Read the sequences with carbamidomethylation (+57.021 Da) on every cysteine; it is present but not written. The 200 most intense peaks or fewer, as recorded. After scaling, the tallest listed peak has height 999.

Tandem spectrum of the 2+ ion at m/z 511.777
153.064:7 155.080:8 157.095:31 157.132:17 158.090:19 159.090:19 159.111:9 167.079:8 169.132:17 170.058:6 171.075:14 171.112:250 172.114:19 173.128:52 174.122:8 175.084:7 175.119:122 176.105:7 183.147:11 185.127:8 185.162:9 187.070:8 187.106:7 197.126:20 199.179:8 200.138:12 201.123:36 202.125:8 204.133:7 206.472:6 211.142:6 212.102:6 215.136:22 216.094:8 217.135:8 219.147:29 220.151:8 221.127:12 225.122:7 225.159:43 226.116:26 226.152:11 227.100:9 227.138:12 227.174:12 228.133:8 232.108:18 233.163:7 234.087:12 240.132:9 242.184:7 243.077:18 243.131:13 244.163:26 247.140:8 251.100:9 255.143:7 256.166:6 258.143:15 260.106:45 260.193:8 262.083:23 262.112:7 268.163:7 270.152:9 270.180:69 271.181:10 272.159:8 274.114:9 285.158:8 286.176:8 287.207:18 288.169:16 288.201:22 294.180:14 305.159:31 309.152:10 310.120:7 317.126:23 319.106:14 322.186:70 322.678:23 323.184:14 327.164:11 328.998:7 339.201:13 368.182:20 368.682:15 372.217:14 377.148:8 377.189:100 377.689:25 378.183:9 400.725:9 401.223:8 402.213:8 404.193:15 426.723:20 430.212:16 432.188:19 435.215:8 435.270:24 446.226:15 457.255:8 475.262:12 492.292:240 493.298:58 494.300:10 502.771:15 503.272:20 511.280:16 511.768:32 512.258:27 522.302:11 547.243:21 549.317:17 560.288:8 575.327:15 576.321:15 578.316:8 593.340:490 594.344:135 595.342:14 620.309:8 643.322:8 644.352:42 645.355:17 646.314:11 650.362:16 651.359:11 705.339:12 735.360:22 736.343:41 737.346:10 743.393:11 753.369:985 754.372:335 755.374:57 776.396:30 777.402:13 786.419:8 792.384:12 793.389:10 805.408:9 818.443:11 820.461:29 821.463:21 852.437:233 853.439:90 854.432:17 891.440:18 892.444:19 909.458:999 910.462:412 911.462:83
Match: IGVCTGIFR
ID confidence: 99%
Modified residues: only the fixed ones; Matched intensity: 79%; Backbone bonds with an ion: 8 of 8; Neutral mass: 1021.539 Da; Residues the ladder does not order: none
Fragment ions: [(157.095, "int GV"), (158.090, "y1-NH3"), (171.112, "b2"), (172.114, "b2 13C"), (175.119, "y1"), (242.184, "a3"), (260.106, "int VC"), (262.083, "int CT"), (270.180, "b3"), (271.181, "b3 13C"), (272.159, "int TGI"), (288.169, "y5-H2O++"), (305.159, "y2-NH3"), (317.126, "int GVC"), (319.106, "int CTG"), (322.186, "y2"), (368.182, "y6-H2O++"), (368.682, "y6-H2O++ 13C"), (377.189, "y6++"), (377.689, "y6++ 13C"), (426.723, "y7++"), (430.212, "b4"), (432.188, "int CTGI"), (435.270, "y3"), (446.226, "y8-H2O++"), (475.262, "y4-NH3"), (492.292, "y4"), (493.298, "y4 13C"), (494.300, "y4 13C2"), (502.771, "p-H2O++"), (575.327, "y5-H2O"), (593.340, "y5"), (594.344, "y5 13C"), (595.342, "y5 13C2"), (735.360, "y6-H2O"), (736.343, "y6-NH3"), (737.346, "y6-NH3 13C"), (753.369, "y6"), (754.372, "y6 13C"), (755.374, "y6 13C2"), (852.437, "y7"), (853.439, "y7 13C"), (891.440, "y8-H2O"), (892.444, "y8-H2O 13C"), (909.458, "y8"), (910.462, "y8 13C"), (911.462, "y8 13C2")]

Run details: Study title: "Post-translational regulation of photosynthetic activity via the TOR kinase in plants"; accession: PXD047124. The sample under study is from Nicotiana benthamiana. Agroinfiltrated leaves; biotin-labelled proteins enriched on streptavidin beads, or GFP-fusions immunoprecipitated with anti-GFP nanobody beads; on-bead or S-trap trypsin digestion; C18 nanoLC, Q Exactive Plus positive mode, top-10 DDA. Experimental condition: material: leaf; treatment: biotin labelling; time: 2 h; extract: streptavidin enrichment of biotinylated proteins. Digest: trypsin. The peptide ions were fragmented by HCD.